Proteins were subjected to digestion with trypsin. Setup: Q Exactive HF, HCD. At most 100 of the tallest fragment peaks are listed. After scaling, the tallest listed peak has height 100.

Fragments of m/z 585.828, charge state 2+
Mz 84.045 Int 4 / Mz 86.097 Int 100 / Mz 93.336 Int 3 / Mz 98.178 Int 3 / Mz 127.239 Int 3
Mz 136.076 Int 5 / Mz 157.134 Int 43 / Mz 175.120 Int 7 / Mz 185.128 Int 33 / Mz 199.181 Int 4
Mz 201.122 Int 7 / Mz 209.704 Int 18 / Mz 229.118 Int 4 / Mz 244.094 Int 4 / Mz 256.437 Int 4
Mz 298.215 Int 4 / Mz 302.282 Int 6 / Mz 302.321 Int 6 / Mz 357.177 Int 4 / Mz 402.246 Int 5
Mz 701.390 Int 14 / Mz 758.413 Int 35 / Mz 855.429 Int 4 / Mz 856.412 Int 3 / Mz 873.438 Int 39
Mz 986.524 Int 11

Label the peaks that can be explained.
86.097 (Imm-L/I) | 157.134 (a2) | 873.438 (y9) | 758.413 (y8) | 185.128 (b2) | 701.390 (y7) | 986.524 (y10) | 175.120 (y1) | 201.122 (internal ID-CO) | 402.246 (y4) | 357.177 (internal GPTT) | 229.118 (internal ID) | 298.215 (b3) | 855.429 (y9-H2O) | 856.412 (y9-NH3)

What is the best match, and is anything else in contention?
ALIDGPTTGVAR
How sure: high
Could also be: -

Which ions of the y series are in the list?
y1, y4, y7, y8, y9 and y10.

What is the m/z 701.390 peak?
The ion y7 gives the peak at m/z 701.390; it corresponds to the last 7 residues (PTTGVAR), charge 1+.

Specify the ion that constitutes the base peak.
At m/z 86.097 the ion is Imm-L/I, which denotes the immonium ion of leucine or isoleucine.